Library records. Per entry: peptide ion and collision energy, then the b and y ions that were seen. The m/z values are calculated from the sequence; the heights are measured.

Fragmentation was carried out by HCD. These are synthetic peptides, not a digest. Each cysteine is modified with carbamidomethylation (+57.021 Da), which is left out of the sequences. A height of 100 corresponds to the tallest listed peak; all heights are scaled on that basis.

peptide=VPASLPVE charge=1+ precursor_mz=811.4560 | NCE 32
#1 197.128 [62] (b2)
#2 247.129 [7] (y2)
#3 268.166 [12] (b3)
#4 344.182 [100] (y3)
#5 355.198 [47] (b4)
#6 457.266 [18] (y4)
#7 468.282 [43] (b5)
#8 565.334 [7] (b6)
#9 712.388 [10] (y7)

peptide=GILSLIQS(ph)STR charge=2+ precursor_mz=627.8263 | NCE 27
#1 171.113 [34] (b2)
#2 175.119 [21] (y1)
#3 284.197 [28] (b3)
#4 363.199 [11] (y3)
#5 371.229 [29] (b4)
#6 386.173 [13] (y6^2)
#7 442.716 [12] (y7^2)
#8 484.313 [15] (b5)
#9 486.232 [13] (y8^2)
#10 530.197 [29] (y4)
#11 542.774 [38] (y9^2)
#12 658.256 [32] (y5)
#13 771.340 [98] (y6)
#14 884.424 [44] (y7)
#15 971.456 [100] (y8)
#16 1084.540 [32] (y9)

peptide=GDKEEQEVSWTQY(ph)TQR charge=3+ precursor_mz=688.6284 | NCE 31
#1 173.056 [2] (b2)
#2 175.119 [15] (y1)
#3 301.151 [3] (b3)
#4 303.178 [10] (y2)
#5 344.151 [2] (b6^2)
#6 388.160 [7] (y5^2)
#7 404.225 [17] (y3)
#8 408.672 [5] (b7^2)
#9 430.193 [10] (b4)
#10 438.684 [22] (y6^2)
#11 458.206 [2] (b8^2)
#12 501.722 [7] (b9^2)
#13 531.724 [8] (y7^2)
#14 559.236 [10] (b5)
#15 647.255 [56] (y4)
#16 687.294 [17] (b6)
#17 775.313 [51] (y5)
#18 816.337 [39] (b7)
#19 876.361 [100] (y6)
#20 915.405 [27] (b8)
#21 1002.437 [29] (b9)
#22 1062.440 [27] (y7)
#23 1149.472 [35] (y8)
#24 1188.517 [5] (b10)
#25 1248.541 [2] (y9)

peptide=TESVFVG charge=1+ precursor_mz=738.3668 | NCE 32
#1 175.108 [10] (y2)
#2 231.098 [92] (b2)
#3 318.130 [100] (b3)
#4 322.176 [20] (y3)
#5 417.198 [48] (b4)
#6 564.266 [25] (b5)

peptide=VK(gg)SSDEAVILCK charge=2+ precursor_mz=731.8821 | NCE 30
#1 147.113 [8] (y1)
#2 307.143 [32] (y2)
#3 342.214 [21] (b2)
#4 420.228 [33] (y3)
#5 429.246 [7] (b3)
#6 465.730 [3] (b8^2)
#7 533.312 [21] (y4)
#8 631.305 [4] (b5)
#9 632.380 [5] (y5)
#10 682.348 [29] (y11^2)
#11 831.384 [8] (b7)
#12 832.460 [8] (y7)
#13 930.453 [12] (b8)
#14 947.487 [8] (y8)
#15 1034.519 [23] (y9)
#16 1043.537 [11] (b9)
#17 1121.551 [100] (y10)
#18 1156.621 [4] (b10)

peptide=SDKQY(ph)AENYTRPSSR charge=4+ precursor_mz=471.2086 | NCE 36
#1 175.119 [24] (y1)
#2 203.066 [5] (b2)
#3 223.622 [3] (y4^2)
#4 262.151 [2] (y2)
#5 301.672 [12] (y5^2)
#6 331.161 [11] (b3)
#7 351.628 [11] (b5^2)
#8 352.196 [28] (y6^2)
#9 433.728 [49] (y7^2)
#10 446.236 [71] (y4)
#11 459.220 [31] (b4)
#12 490.749 [100] (y8^2)
#13 555.270 [69] (y9^2)
#14 560.589 [10] (y13^3)
#15 590.789 [43] (y10^2)
#16 598.932 [4] (y14^3)
#17 702.249 [20] (b5)
#18 712.304 [12] (y11^2)
#19 767.322 [4] (b12^2)
#20 773.287 [8] (b6)

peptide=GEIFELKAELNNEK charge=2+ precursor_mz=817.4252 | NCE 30
#1 147.113 [29] (y1)
#2 187.071 [42] (b2)
#3 276.155 [21] (y2)
#4 300.155 [100] (b3)
#5 390.198 [58] (y3)
#6 447.224 [25] (b4)
#7 473.254 [8] (y8^2)
#8 504.241 [33] (y4)
#9 529.796 [17] (y9^2)
#10 576.266 [46] (b5)
#11 594.317 [12] (y10^2)
#12 617.325 [42] (y5)
#13 667.851 [71] (y11^2)
#14 689.350 [25] (b6)
#15 724.393 [42] (y12^2)
#16 746.368 [38] (y6)
#17 788.914 [4] (y13^2)
#18 888.483 [21] (b8)
#19 945.500 [88] (y8)
#20 1017.525 [12] (b9)
#21 1058.584 [62] (y9)
#22 1130.609 [8] (b10)
#23 1187.627 [42] (y10)
#24 1244.652 [4] (b11)
#25 1334.695 [33] (y11)